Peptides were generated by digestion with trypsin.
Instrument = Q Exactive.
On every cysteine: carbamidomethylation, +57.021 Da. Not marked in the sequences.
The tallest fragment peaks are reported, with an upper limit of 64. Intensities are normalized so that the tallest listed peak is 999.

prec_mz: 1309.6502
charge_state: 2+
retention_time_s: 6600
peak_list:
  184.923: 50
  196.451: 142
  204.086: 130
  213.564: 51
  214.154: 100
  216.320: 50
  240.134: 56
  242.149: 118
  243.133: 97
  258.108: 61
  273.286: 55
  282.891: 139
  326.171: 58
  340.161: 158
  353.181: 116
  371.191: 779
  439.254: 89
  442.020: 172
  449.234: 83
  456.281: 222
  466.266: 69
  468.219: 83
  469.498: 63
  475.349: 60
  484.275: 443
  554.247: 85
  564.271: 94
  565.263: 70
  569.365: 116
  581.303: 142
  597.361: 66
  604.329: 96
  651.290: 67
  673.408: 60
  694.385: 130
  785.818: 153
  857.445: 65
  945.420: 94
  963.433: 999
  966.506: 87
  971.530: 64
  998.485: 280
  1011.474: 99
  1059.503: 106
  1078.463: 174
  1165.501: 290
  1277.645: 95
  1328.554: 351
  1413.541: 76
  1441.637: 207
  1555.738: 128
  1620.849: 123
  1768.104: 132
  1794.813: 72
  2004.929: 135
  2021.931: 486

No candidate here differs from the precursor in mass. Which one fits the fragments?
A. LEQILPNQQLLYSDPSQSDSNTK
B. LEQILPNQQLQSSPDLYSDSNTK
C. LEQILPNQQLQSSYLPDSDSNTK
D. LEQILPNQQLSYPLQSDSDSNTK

The answer is A, LEQILPNQQLLYSDPSQSDSNTK.

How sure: 99%
Annotated peaks:
mz,ion
214.154,int. QI-CO
242.149,int. QI
243.133,b2
258.108,int. EQ
340.161,int. PNQ
353.181,b3-H2O
371.191,b3
449.234,y4
456.281,a4
466.266,b4-H2O
468.219,int. PNQQ
484.275,b4
569.365,a5
581.303,int. PNQQL
597.361,b5
651.290,y6
694.385,int. PNQQLL
945.420,y9-H2O
963.433,y9
1011.474,y18(2+)
1059.503,y19-NH3(2+)
1078.463,y10
1165.501,y11
1328.554,y12
1441.637,y13
2021.931,y18